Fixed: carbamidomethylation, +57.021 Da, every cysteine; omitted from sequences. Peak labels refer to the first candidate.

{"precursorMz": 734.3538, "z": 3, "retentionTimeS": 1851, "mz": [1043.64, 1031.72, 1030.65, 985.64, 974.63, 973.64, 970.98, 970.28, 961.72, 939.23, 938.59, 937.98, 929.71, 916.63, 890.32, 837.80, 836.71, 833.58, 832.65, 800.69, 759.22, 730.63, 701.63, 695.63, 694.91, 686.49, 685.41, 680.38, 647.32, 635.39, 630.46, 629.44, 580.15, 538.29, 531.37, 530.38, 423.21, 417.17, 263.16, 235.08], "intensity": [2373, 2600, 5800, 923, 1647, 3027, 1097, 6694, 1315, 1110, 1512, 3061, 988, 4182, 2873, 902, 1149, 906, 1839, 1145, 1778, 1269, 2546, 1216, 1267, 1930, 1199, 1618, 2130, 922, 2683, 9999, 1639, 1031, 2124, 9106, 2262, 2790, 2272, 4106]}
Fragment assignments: 417.17 y3+ +QNR | 530.38 y4+ +I | 629.44 y5+ +V | 730.63 y6+ +T | 916.63 y7+ +W | 973.64 y8+ +G | 1030.65 y9+ +G | 580.15 y10++ +K | 694.91 y12++ +TE | 759.22 y13++ +K | 832.65 y14++ +M[Oxidation] | 890.32 y15++ +D | 970.28 y16++ +C | 647.32 y16+++ | 701.63 y17+++ +Y | 263.16 b2+ +VY | 423.21 b3+ +C | 538.29 b4+ +D | 685.41 b5+ +M[Oxidation] | 836.71 b14++ | 235.08 a2+ | 531.37 y4+ isotope | 630.46 y5+ isotope | 974.63 y8+ isotope | 1031.72 y9+ isotope
Rank 1: VYCDM[Oxidation]KTEKGGWTVIQNR, probability 99%
Formula: C94H149N27O30S2; Precursor error: -0.4 ppm; Bonds covered: 14 of 17; Measured neutral mass: 2200.040 Da

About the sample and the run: Sample from Ovis aries. Conditions of this sample: strain: Ile-de-France; material: granulosa cells from preovulatory follicles; fraction: gel band 2. Enzyme used for proteolysis: trypsin. The experiment used LTQ Orbitrap Velos as its mass spectrometer. Fragment masses are of low resolution, good to about 0.5 m/z.